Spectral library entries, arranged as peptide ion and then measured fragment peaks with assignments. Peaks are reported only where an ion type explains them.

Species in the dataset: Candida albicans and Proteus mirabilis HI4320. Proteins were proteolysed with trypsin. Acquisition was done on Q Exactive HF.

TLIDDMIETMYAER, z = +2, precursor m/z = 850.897
136.08 [144] (imm(Y))
175.12 [214] (y1)
187.14 [1000] (a2)
197.13 [46] (b2-H2O)
215.14 [353] (b2)
229.12 [45] (ID internal)
344.14 [148] (IDD internal)
362.10 [71] (DDM internal)
538.26 [109] (y4)
669.30 [80] (y5)
770.35 [178] (y6)
899.40 [229] (y7)
1012.48 [199] (y8)
1143.51 [108] (y9)
1258.53 [71] (y10)
1373.57 [131] (y11)
Chance of being right: 99%